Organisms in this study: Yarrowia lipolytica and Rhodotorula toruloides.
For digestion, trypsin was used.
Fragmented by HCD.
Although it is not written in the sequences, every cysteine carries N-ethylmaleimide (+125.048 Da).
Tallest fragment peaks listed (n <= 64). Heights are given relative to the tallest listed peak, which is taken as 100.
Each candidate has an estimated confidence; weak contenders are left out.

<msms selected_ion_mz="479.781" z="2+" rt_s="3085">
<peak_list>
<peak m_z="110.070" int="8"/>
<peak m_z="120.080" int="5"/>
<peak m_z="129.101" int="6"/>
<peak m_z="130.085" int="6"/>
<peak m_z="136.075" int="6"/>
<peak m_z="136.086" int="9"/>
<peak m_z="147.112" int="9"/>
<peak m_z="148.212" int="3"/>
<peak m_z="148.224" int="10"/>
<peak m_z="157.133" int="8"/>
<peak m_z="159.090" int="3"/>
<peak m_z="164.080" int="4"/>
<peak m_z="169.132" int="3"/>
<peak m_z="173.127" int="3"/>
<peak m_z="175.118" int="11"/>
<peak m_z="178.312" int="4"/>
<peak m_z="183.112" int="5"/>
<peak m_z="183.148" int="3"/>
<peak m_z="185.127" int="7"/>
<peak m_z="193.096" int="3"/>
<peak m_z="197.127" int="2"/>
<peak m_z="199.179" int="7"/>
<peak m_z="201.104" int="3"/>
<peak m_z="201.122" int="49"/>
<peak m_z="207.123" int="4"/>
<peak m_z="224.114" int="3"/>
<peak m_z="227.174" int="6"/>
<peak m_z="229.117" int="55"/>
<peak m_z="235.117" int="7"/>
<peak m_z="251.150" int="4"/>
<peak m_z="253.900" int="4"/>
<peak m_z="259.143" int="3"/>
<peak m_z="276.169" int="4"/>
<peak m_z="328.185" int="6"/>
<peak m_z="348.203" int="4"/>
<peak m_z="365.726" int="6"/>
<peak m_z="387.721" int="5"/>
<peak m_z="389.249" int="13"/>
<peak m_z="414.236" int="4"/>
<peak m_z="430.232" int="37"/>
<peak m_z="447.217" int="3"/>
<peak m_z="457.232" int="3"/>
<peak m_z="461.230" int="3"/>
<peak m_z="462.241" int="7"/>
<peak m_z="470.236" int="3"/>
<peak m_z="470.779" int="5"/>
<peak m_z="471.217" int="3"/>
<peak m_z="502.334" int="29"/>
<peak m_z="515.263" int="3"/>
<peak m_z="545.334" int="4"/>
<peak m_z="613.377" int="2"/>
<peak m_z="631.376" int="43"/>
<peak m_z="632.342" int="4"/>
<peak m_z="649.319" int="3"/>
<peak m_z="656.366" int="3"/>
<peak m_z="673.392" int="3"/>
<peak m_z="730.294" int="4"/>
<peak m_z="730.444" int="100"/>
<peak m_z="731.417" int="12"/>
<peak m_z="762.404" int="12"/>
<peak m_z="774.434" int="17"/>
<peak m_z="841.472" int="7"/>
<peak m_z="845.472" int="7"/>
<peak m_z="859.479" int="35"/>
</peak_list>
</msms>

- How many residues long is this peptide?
  A total of 8 residues.

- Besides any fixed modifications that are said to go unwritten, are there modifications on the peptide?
  Nope.

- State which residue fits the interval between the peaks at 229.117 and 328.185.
  Gap of 99.068 observed, consistent with residue mass 99.068 for valine (V).

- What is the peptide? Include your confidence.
  VEVEILTR 99%

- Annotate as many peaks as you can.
  175.12 = y1 | 276.17 = y2 | 389.25 = y3 | 502.33 = y4 | 631.38 = y5 | 730.44 = y6 | 365.73 = y6++ | 859.48 = y7 | 229.12 = b2 | 328.19 = b3 | 457.23 = b4 | 841.47 = y7-H2O | 201.12 = a2 | 470.78 = precursor-H2O++ | 199.18 = IL-CO internal | 227.17 = IL internal

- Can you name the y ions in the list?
  y1, y2, y3, y4, y5, y6 and y7.